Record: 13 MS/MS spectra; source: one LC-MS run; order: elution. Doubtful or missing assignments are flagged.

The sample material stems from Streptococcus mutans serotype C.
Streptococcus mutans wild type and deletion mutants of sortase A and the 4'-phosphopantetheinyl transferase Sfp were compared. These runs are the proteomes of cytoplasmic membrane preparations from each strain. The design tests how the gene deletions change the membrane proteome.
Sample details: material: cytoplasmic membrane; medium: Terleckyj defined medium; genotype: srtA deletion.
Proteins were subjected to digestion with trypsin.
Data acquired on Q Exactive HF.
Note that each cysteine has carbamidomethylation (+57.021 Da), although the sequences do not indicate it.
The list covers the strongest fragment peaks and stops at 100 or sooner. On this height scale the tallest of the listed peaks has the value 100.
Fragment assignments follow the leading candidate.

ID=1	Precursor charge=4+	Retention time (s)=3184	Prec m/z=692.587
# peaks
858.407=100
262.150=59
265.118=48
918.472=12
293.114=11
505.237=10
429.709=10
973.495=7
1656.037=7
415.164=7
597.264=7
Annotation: 262.150 = y2, 265.118 = a2, 293.114 = b2, 429.709 = y8++, 505.237 = y5, 597.264 = int(PQQGAD), 858.407 = y8
Sequence: YEQGVM(ox)VSMVDKDGKLIPQQGADSR (0.30) / YEQGVMVSM(ox)VDKDGKLIPQQGADSR (0.30) / none of these (0.40)
Same sequence; the site is what is uncertain.

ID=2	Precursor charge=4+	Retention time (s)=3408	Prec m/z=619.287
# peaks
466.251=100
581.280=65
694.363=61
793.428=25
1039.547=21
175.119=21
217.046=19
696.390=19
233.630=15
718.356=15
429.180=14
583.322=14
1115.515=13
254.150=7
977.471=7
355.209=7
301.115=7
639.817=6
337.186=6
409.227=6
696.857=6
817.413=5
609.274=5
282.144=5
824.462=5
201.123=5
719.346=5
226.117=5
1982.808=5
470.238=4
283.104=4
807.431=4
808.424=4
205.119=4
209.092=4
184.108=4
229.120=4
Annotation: 175.119 = y1, 201.123 = int(LD-CO), 205.119 = y3++, 229.120 = int(LD), 233.630 = y4++, 282.144 = b3-H2O, 301.115 = int(GDQ), 409.227 = y3, 429.180 = b4-H2O, 466.251 = y4, 581.280 = y5, 694.363 = y6, 793.428 = y7, 1115.515 = b10-H2O
Sequence: EGLM(ox)TTIHAYTGDQM(ox)VLDGPHR (0.90)

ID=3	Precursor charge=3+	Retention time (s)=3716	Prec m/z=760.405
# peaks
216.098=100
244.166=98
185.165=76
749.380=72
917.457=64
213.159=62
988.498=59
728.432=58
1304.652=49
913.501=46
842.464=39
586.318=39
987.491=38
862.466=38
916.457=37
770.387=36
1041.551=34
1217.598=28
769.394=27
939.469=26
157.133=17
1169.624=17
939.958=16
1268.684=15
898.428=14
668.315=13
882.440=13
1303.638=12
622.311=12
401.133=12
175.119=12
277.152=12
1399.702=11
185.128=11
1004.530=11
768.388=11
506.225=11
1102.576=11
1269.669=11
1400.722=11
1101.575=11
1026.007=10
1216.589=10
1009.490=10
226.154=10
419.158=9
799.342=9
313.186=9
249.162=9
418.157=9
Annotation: 175.119 = y1, 185.165 = a2, 213.159 = b2, 728.432 = y6, 842.464 = y7, 862.466 = b8-H2O, 913.501 = y8, 939.958 = b17++, 987.491 = b18-H2O++, 1041.551 = y9, 1169.624 = y10, 1268.684 = y11, 1399.702 = y12
Sequence: IVVMDKGHMVQQANPTELLR (0.90)
Looks chimeric with: ALQKLEQSQPMAHSVDNASAALYINDPK [z=4] - 185.128 = b2, 244.166 = y2, 313.186 = b3, 586.318 = y5, 749.380 = y6, 1004.530 = y9

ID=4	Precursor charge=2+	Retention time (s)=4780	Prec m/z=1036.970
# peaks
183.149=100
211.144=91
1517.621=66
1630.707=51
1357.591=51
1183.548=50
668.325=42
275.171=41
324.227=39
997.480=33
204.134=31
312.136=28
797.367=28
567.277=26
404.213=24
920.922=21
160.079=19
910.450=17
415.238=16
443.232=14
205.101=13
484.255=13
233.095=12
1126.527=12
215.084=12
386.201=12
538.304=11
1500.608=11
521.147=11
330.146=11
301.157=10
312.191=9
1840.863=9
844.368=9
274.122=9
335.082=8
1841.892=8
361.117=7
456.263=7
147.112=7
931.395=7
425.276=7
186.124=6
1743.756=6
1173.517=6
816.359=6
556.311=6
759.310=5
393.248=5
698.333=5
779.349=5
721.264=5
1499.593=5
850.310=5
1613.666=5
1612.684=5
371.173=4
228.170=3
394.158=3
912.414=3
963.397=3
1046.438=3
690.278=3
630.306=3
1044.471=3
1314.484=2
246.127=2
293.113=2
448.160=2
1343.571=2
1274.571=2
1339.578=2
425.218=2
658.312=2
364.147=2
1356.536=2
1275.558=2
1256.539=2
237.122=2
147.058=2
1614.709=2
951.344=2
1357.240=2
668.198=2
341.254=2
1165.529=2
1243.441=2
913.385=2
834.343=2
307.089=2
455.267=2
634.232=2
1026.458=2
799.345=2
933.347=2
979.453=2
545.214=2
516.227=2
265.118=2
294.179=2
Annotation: 147.112 = y1, 913.385 = b8, 997.480 = y8
Sequence: ITYGDYAEYTKTDEFEK (0.60) / none of these (0.40)

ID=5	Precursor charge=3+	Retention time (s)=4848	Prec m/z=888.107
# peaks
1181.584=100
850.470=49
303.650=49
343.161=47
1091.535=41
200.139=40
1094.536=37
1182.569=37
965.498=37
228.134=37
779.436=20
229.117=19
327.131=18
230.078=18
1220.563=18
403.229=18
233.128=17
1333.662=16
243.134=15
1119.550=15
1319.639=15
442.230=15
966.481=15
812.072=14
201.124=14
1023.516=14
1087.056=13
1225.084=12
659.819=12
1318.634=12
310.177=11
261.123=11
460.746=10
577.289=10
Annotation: 228.134 = int(GGL), 230.078 = b2, 233.128 = int(PY-CO), 243.134 = int(LE), 261.123 = int(PY), 327.131 = b3, 659.819 = y12++, 779.436 = y7, 850.470 = y8, 965.498 = y9, 966.481 = y17++, 1087.056 = y19++, 1094.536 = y10, 1181.584 = y11, 1318.634 = y12, 1319.639 = y12 M+1
Sequence: NDPYKLELIEEHSEDAGGLTIYR (0.90)

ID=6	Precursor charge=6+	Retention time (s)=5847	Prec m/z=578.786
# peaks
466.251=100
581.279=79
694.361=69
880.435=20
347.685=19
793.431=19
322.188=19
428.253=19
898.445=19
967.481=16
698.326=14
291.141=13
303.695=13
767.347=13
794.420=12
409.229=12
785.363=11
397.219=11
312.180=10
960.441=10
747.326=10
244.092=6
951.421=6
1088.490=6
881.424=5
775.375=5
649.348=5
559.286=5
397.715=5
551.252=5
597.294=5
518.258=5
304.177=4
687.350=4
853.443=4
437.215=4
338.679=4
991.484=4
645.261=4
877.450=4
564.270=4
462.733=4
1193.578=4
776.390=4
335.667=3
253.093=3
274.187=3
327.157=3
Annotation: 244.092 = int(DQ), 253.093 = int(HD), 291.141 = y5++, 304.177 = b3-H2O, 312.180 = y2, 322.188 = b3, 338.679 = y6-H2O++, 347.685 = y6++, 397.219 = y7++, 409.229 = y3, 428.253 = int(IKEG), 437.215 = b4, 462.733 = y8++, 466.251 = y4, 518.258 = y9-NH3++, 551.252 = b5, 581.279 = y5, 694.361 = y6, 698.326 = b6, 767.347 = b7-H2O, 776.390 = y7-NH3, 785.363 = b7, 793.431 = y7, 877.450 = b16-H2O++, 880.435 = b8-H2O, 881.424 = b8-NH3, 898.445 = b8
Sequence: ALHDNFSIKEGLMTTIHAYTGDQMVLDGPHR (0.90)

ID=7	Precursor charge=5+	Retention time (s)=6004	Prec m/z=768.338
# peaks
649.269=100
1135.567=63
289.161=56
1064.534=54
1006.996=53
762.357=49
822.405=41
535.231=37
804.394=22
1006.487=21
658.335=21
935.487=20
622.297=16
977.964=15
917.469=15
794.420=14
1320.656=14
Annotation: 289.161 = y2, 535.231 = y4, 622.297 = b6, 649.269 = y5, 762.357 = y6, 804.394 = b8-H2O, 822.405 = b8, 917.469 = b9-H2O, 935.487 = b9, 1064.534 = b10, 1135.567 = b11
Sequence: AANDHLSILEAWSYDDTPYLHDDGDNM(ox)INMDNR (0.55) / AANDHLSILEAWSYNDTPYLHDDGDNM(ox)INMDNR picked at isotope +1 (0.35)
More than one sequence is compatible with the scan.

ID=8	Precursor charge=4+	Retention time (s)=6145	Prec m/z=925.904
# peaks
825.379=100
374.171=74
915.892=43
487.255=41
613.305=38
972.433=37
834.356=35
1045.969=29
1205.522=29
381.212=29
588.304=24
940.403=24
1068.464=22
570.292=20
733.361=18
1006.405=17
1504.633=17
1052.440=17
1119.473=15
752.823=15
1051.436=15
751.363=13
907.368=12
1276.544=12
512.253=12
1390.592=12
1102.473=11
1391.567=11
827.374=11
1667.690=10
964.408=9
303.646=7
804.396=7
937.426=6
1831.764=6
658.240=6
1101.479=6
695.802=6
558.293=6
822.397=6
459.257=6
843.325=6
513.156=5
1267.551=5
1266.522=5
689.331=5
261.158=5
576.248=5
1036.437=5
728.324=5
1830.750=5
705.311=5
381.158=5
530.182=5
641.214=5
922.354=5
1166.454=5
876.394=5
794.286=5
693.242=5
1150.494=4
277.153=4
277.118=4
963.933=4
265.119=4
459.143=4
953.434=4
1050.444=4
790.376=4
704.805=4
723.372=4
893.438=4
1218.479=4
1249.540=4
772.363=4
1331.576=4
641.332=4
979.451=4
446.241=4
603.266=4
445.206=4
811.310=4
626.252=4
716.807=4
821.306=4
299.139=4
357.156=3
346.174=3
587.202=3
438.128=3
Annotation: 261.158 = int(FL), 265.119 = int(TY), 277.118 = int(FE), 277.153 = int(LY), 374.171 = int(PFE), 381.212 = y3, 459.143 = int(DDNN), 487.255 = int(PFEL), 512.253 = y4, 576.248 = b5, 588.304 = int(PFELT), 603.266 = y10++, 613.305 = y5, 689.331 = b6, 695.802 = y12++, 728.324 = y6, 751.363 = int(PFELTY), 752.823 = y13++, 772.363 = b7-H2O, 790.376 = b7, 825.379 = y7, 834.356 = y14++, 907.368 = y15-NH3++, 915.892 = y15++, 940.403 = y8, 953.434 = b8, 963.933 = y16-NH3++, 972.433 = y16++, 1045.969 = y17++, 1050.444 = y9-H2O, 1051.436 = y9-NH3, 1052.440 = y9-NH3 M+1, 1068.464 = y9, 1101.479 = y18-NH3++, 1205.522 = y10, 1276.544 = y11, 1390.592 = y12, 1504.633 = y13, 1667.690 = y14, 1830.750 = y15, 1831.764 = y15 M+1
Sequence: AMPFELTYADDNNQFLYYNNAHQDPDTMYAK (0.99)

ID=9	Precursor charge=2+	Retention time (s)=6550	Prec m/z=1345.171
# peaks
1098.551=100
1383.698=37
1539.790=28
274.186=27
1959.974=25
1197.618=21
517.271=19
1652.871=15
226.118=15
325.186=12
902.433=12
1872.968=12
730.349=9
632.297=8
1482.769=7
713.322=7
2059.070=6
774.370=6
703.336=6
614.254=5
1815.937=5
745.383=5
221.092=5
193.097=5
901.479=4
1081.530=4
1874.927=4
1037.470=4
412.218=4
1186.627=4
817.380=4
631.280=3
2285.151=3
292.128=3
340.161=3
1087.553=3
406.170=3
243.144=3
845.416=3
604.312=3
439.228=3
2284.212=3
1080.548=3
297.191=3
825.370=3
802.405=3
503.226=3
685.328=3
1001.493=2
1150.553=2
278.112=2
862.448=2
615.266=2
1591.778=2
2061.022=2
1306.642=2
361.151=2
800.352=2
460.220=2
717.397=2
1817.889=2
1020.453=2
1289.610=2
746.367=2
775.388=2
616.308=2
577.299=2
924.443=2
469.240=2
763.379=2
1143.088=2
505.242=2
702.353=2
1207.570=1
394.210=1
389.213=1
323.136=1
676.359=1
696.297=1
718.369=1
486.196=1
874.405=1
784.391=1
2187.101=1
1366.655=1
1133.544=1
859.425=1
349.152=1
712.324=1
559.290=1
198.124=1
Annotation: 193.097 = a2, 198.124 = int(PQ-CO), 221.092 = b2, 226.118 = int(PQ), 274.186 = y2, 292.128 = b3, 325.186 = int(PQV), 340.161 = int(NPQ), 349.152 = int(YAN), 389.213 = y3, 406.170 = b4, 412.218 = int(PQVS), 439.228 = int(NPQV), 469.240 = int(PQVSG), 486.196 = b5-NH3, 503.226 = b5, 517.271 = y4, 614.254 = b6-NH3, 615.266 = y5-NH3, 631.280 = b6, 632.297 = y5, 685.328 = y6-H2O, 702.353 = a7, 703.336 = y6, 713.322 = b7-NH3, 730.349 = b7, 774.370 = y7, 800.352 = b8-NH3, 817.380 = b8, 845.416 = y8, 874.405 = b9, 902.433 = y9, 1001.493 = y10, 1037.470 = b10, 1080.548 = y11-H2O, 1081.530 = y11-NH3, 1098.551 = y11, 1150.553 = b11, 1197.618 = y12, 1207.570 = b12, 1289.610 = b13-NH3, 1306.642 = b13, 1366.655 = y13-NH3, 1383.698 = y13, 1482.769 = y14, 1539.790 = y15, 1591.778 = b15, 1652.871 = y16, 1815.937 = y17, 1872.968 = y18, 1959.974 = y19, 2059.070 = y20, 2187.101 = y21
Sequence: GYANPQVSGYLGVWVPVGAAADQDVR (0.99)

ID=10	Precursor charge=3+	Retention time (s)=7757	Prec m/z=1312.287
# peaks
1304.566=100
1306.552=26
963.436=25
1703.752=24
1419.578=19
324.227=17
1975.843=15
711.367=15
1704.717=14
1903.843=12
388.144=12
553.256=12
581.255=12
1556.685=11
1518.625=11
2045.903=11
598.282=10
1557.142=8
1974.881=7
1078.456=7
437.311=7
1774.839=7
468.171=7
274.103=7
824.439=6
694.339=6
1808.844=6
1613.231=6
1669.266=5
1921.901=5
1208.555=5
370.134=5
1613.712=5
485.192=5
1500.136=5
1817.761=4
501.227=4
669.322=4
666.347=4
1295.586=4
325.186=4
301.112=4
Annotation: 274.103 = b3, 301.112 = int(DAN), 324.227 = int(PIL), 325.186 = int(NPI), 370.134 = b4-H2O, 388.144 = b4, 437.311 = int(PILL), 468.171 = b5-NH3, 485.192 = b5, 581.255 = b6-NH3, 598.282 = b6, 669.322 = y5, 694.339 = b7-NH3, 711.367 = b7, 824.439 = b8, 963.436 = y7, 1078.456 = y8, 1304.566 = y10, 1419.578 = y11, 1518.625 = y12, 1669.266 = y30++, 1703.752 = y14, 1903.843 = y16, 1974.881 = y17, 2045.903 = y18
Sequence: SDANPILLIDENEVTAGHAASIGQVDPEDMYYLMSR (0.90)

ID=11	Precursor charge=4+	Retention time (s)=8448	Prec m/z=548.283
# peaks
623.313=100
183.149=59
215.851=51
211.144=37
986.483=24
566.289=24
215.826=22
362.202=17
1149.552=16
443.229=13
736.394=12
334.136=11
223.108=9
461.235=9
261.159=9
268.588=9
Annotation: 183.149 = int(IP-CO), 211.144 = int(IP), 261.159 = int(FL), 334.136 = int(ADF), 362.202 = y3, 461.235 = int(PLYS), 566.289 = y5, 623.313 = y6, 736.394 = y7, 986.483 = y9, 1149.552 = y10
Sequence: AAADFLEIPLYSYLGGFNTK (0.90)

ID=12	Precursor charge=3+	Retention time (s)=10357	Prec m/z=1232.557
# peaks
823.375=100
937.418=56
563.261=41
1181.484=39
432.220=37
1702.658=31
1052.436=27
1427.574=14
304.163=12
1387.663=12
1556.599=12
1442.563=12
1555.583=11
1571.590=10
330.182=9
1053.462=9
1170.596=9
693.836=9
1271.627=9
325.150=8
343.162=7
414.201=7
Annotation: 304.163 = y2, 325.150 = b3-H2O, 343.162 = b3, 414.201 = b4, 432.220 = y3, 563.261 = y4, 693.836 = b13++, 823.375 = y6, 937.418 = y7, 1052.436 = y8, 1170.596 = b11, 1181.484 = y9, 1271.627 = b12, 1442.563 = y11, 1571.590 = y12
Sequence: EVNAESALKEVTDMFVTLFENM(ox)EDNPYMQER (0.60) / EVNAESALKEVTDM(ox)FVTLFENMEDNPYMQER (0.30)
Same sequence; the site is what is uncertain.

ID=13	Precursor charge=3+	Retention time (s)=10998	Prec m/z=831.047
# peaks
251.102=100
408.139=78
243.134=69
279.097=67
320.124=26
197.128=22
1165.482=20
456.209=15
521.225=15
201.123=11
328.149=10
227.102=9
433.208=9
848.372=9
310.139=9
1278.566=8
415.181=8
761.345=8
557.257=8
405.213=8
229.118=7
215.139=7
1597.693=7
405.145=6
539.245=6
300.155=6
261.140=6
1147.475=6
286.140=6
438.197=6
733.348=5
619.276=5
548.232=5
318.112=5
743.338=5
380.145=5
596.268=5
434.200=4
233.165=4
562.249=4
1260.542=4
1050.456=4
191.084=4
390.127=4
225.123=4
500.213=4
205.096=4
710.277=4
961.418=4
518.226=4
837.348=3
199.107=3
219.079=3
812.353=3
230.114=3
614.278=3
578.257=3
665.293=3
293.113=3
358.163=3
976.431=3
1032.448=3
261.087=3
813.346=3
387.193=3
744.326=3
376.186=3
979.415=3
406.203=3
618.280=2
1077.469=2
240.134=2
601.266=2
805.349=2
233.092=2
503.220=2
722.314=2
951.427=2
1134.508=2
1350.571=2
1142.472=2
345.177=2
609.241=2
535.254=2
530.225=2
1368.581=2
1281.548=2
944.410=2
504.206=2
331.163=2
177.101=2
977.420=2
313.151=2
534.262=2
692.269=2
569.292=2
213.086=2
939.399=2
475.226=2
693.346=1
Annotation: 177.101 = int(GF-CO), 191.084 = int(SM-CO), 199.107 = int(PE-CO), 201.123 = int(DL-CO), 205.096 = int(GF), 219.079 = int(SM), 227.102 = int(PE), 229.118 = int(DL), 230.114 = int(TQ), 243.134 = y2-H2O, 251.102 = a2, 261.087 = b2-H2O, 261.140 = y2, 279.097 = b2, 286.140 = int(GDI), 293.113 = int(YE), 300.155 = int(ADL), 310.139 = int(PET-H2O), 313.151 = int(TQT-H2O), 318.112 = int(MAD), 320.124 = int(FGD), 328.149 = int(PET), 331.163 = int(TQT), 358.163 = int(DIE), 376.186 = int(DLF), 380.145 = a3, 390.127 = b3-H2O, 405.145 = int(SMAD), 408.139 = b3, 415.181 = int(GDIE), 433.208 = int(DLFG), 434.200 = int(QTGF), 456.209 = int(PETQ), 503.220 = b4-H2O, 521.225 = b4, 557.257 = int(PETQT), 614.278 = int(PETQTG), 618.280 = b5, 693.346 = y6, 848.372 = b7, 976.431 = b8, 1077.469 = b9, 1134.508 = b10, 1281.548 = b11, 1350.571 = b12-H2O, 1368.581 = b12
Sequence: DYELPETQTGFSMADLFGDIEL (0.99)